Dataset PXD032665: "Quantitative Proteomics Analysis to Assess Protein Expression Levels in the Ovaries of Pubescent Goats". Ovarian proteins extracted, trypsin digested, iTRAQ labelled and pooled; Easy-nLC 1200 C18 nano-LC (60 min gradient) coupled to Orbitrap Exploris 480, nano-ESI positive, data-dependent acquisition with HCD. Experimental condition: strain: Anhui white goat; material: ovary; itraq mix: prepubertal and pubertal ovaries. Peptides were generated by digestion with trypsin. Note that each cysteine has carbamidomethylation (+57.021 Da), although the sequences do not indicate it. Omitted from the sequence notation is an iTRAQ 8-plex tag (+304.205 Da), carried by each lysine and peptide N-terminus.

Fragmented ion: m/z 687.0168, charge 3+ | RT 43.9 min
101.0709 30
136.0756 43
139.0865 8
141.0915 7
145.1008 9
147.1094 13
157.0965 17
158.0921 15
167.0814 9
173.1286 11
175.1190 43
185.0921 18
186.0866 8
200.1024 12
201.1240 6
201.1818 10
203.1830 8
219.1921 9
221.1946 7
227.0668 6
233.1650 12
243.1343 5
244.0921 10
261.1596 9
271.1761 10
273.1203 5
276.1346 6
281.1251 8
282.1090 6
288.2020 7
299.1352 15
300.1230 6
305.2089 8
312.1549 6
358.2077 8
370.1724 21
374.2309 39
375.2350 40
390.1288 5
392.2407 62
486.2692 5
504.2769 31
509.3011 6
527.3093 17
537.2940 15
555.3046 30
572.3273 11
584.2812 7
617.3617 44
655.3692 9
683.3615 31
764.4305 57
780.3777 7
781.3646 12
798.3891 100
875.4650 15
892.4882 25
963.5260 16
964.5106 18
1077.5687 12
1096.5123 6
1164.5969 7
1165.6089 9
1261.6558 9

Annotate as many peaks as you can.
b4 = 798.39; b1 = 392.24; y6 = 764.43; y5 = 617.36; Y immonium = 136.08; y1 = 175.12; y3 = 375.24; b3 = 683.36; y4 = 504.28; b2 = 555.30; Q immonium = 101.07; y7 = 892.49; internal PSNA = 370.17; internal PS = 185.09; internal PS-CO = 157.10; a2 = 527.31; y8 = 963.53; b2-H2O = 537.29; y7-NH3 = 875.47; y1-NH3 = 158.09; internal PSN = 299.14; b4-NH3 = 781.36; internal AQ = 200.10; internal FL-CO = 233.17; y9 = 1077.57; internal SI-CO = 173.13; y2-NH3 = 271.18; internal QD = 244.09; internal FL = 261.16; internal PS-H2O = 167.08; y10 isotope = 1165.61; a3 = 655.37; y11 = 1261.66; y3-NH3 = 358.21; internal NA = 186.09; internal PSN-H2O = 281.13; y2 = 288.20; y10 = 1164.60; b4-H2O = 780.38; b7 = 1096.51; internal SI = 201.12; internal QF = 276.13; internal SNA = 273.12; y4-H2O = 486.27; internal LE = 243.13

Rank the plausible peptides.
SYQDPSNAQFLESIR - very strong, 99%

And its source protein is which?
NSFL1 cofactor p47 (A0A8C2P007), residues 239 to 253 (other genes whose proteins hold it: 3).

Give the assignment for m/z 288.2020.
The peak at m/z 288.2020 is assigned to y2, which represents the last 2 residues (IR), charge 1+.